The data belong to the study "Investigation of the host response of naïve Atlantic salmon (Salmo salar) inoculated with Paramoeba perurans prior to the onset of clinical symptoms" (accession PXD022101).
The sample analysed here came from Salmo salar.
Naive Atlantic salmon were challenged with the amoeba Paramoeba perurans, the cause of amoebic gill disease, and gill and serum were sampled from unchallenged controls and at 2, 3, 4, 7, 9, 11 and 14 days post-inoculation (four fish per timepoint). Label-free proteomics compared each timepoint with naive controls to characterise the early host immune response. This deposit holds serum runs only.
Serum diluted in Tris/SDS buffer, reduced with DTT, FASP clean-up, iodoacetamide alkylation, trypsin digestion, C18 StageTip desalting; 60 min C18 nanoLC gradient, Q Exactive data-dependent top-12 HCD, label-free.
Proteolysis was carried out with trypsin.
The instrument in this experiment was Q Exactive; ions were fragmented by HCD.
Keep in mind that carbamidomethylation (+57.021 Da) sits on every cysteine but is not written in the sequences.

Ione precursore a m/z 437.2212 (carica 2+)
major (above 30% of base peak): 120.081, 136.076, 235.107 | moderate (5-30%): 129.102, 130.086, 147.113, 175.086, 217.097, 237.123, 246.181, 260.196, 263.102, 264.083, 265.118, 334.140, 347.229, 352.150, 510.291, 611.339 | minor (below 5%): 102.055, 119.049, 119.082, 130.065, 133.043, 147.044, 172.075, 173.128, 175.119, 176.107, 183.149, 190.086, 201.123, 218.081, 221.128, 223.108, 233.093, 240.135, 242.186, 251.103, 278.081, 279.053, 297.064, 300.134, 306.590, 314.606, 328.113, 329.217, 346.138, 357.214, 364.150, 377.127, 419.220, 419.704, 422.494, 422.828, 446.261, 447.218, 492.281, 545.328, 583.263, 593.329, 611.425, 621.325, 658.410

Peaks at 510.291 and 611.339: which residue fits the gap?
The spacing comes out at 101.048. That corresponds to threonine (T), residue mass 101.048.

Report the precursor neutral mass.
872.428 Da, i.e. (m/z − 1.00728) × 2.

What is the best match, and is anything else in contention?
DFTYSLK
Probability correct: 99%
Other candidates: none found

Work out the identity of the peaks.
mz,ion
235.107,a2
120.081,imm. F
136.076,imm. Y
129.102,y1-H2O
611.339,y5
147.113,y1
347.229,y3
130.086,y1-NH3
510.291,y4
334.140,int TYS-H2O
260.196,y2
237.123,int TY-CO
265.118,int TY
352.150,int TYS
263.102,b2
223.108,int YS-CO
201.123,int SL
173.128,int SL-CO
251.103,int YS
233.093,int YS-H2O
242.186,y2-H2O
593.329,y5-H2O
364.150,b3
329.217,y3-H2O
346.138,b3-H2O
492.281,y4-H2O

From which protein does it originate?
Microfibril-associated glycoprotein 4 isoform X2 (LOC106591551, A0A1S3QFM1), residues 220 to 226.

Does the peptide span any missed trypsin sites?
Missed cleavages: none.